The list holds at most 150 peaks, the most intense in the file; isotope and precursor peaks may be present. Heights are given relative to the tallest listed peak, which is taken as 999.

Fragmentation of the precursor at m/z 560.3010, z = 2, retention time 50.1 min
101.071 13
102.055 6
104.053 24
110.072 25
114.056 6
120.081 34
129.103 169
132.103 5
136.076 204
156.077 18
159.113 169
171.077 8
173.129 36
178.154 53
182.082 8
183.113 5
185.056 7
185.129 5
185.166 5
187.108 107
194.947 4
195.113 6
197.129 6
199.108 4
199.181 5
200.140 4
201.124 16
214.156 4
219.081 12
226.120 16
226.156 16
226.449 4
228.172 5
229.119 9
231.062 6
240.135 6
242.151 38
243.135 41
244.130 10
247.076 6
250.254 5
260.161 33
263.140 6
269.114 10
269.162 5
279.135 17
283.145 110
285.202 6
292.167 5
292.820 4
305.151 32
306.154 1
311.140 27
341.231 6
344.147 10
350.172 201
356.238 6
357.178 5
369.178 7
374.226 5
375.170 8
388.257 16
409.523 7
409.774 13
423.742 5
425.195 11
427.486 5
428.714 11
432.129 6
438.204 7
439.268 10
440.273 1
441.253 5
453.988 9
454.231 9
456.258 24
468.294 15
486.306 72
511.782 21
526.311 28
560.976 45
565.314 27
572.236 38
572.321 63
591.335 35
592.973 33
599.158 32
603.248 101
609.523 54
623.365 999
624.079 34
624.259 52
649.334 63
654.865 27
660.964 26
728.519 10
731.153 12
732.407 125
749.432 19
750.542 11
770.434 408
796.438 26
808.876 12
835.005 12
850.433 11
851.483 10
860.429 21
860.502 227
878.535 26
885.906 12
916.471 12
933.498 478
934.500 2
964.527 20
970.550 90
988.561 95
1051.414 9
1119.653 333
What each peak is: y5 at 623.365, y7 at 933.498, y6 at 770.434, Y immonium at 136.076, b3 at 350.172, a2 at 159.113, internal YF-CO at 283.145, b2 at 187.108, F immonium at 120.081, y4 at 526.311, internal YF at 311.140, H immonium at 110.072, b8 at 964.527, y1 at 156.077, internal PTLR at 468.294, y7-NH3 at 916.471, internal VY at 263.140, internal PT at 199.108, y7+i at 934.500
Putative peptide: SVYFPTLRH [0.98]
Mods: none | Elemental formula: C53H78N14O13 | Calculated monoisotopic mass: 1118.5873 Da | Explained intensity: 52% | Bond coverage: 5 of 8 | Measured neutral mass: 1118.587 Da | Residues whose order the peaks leave open: S1-V2, T6-R8

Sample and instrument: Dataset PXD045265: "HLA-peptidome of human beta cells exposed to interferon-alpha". This sample is of Homo sapiens origin. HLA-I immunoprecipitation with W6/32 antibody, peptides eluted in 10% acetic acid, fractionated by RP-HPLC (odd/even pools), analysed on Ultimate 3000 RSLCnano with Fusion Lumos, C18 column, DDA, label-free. No enzymatic digestion preceded the measurement of these peptides.